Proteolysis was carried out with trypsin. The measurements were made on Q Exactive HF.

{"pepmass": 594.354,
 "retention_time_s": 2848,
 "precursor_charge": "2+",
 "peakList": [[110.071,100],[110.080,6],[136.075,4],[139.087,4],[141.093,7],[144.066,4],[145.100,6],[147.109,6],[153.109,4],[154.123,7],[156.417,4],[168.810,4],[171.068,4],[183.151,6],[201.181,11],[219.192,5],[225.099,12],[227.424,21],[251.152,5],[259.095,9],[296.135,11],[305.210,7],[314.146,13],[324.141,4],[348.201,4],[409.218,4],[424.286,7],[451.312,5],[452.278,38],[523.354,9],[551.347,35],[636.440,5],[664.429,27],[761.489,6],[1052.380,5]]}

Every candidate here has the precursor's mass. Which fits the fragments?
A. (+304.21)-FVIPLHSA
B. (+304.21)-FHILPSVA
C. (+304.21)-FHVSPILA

A, sequence (+304.21)-FVIPLHSA. Series b and y, matched ions: 5 for A, 1 for B and 1 for C.

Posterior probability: 0.98
Explained peaks: 314.146 y3, 452.278 b1, 551.347 b2, 664.429 b3, 761.489 b4, 296.135 y3-18, 409.218 y4-18, 424.286 a1, 523.354 a2, 636.440 a3, 225.099 internal HS, 348.201 internal PLH, 110.071 immonium H, 305.210 tag ion